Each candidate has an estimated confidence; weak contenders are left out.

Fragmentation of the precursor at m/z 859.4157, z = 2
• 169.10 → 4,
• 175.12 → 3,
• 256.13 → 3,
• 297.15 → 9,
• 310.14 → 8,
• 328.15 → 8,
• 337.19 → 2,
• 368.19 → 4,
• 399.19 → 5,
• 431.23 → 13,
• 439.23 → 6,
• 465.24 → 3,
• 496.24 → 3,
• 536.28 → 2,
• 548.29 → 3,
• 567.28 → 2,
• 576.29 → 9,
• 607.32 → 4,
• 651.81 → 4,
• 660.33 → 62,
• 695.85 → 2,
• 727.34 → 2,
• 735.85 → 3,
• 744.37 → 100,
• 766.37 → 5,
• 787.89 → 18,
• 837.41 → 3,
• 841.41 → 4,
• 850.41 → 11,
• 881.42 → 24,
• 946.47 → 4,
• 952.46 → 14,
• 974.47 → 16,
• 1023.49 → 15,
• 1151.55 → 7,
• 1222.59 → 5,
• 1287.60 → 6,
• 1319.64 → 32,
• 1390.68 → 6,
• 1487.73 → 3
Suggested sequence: [Acetyl]-TSPAPAQAAHPTDQQR
Match probability: 0.99
Modifications: acetylation on the N-terminus
Elemental formula: C71H112N24O26
Mass error: -0.6 ppm
Backbone bonds with an ion: 12 of 15
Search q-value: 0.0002
From protein: Mediator of RNA polymerase II transcription subunit 31 (FGENESH: predicted gene_1.420, A0A0K3C4K3)
Precursor neutral mass: 1716.817 Da
Residues whose order the peaks leave open: P11-D13
Annotation: 169.10 (PA internal); 175.12 (y1); 256.13 (SPA internal); 297.15 (PAQ internal); 310.14 (b3-H2O); 328.15 (b3); 337.19 (PAPA internal); 368.19 (APAQ internal); 399.19 (b4); 431.23 (y3); 439.23 (PAQAA internal); 465.24 (PAPAQ internal); 496.24 (b5); 536.28 (PAPAQA internal); 567.28 (b6); 576.29 (y10^2+); 651.81 (y12-NH3^2+); 660.33 (y12^2+); 695.85 (y13^2+); 727.34 (y6-NH3); 735.85 (y14-NH3^2+); 744.37 (y6); 766.37 (b8); 787.89 (y15^2+); 837.41 (b9); 850.41 (parent-H2O^2+); 881.42 (y7); 946.47 (a10); 952.46 (y8); 974.47 (b10); 1023.49 (y9); 1151.55 (y10); 1222.59 (y11); 1287.60 (b13); 1319.64 (y12); 1390.68 (y13); 1487.73 (y14)

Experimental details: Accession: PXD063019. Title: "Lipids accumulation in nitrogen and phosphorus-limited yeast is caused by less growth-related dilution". The study's record names Yarrowia lipolytica and Rhodotorula toruloides. The peptides come from proteins digested with trypsin. Fragmentation by HCD.